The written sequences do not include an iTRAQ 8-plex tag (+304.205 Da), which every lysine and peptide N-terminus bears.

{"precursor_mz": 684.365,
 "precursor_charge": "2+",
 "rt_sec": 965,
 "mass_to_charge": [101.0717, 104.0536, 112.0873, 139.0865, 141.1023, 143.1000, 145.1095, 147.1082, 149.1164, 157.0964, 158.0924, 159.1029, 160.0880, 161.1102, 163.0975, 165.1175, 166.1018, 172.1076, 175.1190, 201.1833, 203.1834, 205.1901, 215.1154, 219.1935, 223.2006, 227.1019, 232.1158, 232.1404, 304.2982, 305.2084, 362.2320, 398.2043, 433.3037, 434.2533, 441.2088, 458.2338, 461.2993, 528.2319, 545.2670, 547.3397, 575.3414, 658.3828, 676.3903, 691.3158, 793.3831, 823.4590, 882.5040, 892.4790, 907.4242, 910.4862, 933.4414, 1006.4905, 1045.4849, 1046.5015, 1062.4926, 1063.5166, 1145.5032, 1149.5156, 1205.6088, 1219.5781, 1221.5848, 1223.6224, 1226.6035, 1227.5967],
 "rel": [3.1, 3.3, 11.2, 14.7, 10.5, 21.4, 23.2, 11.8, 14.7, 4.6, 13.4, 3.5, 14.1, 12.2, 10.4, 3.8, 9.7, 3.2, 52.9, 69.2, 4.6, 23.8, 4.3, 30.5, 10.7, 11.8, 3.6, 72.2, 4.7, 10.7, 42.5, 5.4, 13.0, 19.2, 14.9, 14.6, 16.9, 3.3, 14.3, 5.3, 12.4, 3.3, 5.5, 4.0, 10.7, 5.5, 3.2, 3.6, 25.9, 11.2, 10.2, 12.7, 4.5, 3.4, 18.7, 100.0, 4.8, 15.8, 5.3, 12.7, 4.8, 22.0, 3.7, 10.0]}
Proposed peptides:
- GVNTFSPEGR | confident, 99%
Elemental formula: C52[13C]7H94N17[15N]O19
Bond coverage: 8 of 9
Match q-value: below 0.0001
Order not shown by the fragments: P7-E8
Assignments: {"imm(R-NH3)": 112.0873, "y1-NH3": 158.0924, "y1": 175.1190, "y2-NH3": 215.1154, "y2": 232.1404, "b1": 362.2320, "a2": 433.3037, "y4-NH3": 441.2088, "y4": 458.2338, "b2": 461.2993, "y5-NH3": 528.2319, "y5": 545.2670, "a3": 547.3397, "b3": 575.3414, "b4-H2O": 658.3828, "b4": 676.3903, "y7": 793.3831, "b5": 823.4590, "b6-H2O": 892.4790, "y8": 907.4242, "b6": 910.4862, "y9": 1006.4905}

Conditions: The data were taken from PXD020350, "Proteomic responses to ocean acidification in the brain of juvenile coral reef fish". Taxonomy: Acanthochromis polyacanthus. Recorded for this sample: material: whole brain; time: juvenile, 5 weeks old; extract: protein, tryptic peptides, SCX fractionated; mixed channels: control and elevated CO2 (short-term, long-term, inter-generational) for sensitive and tolerant parental phenotypes. The peptides result from digestion with trypsin. These spectra were measured on Q Exactive HF.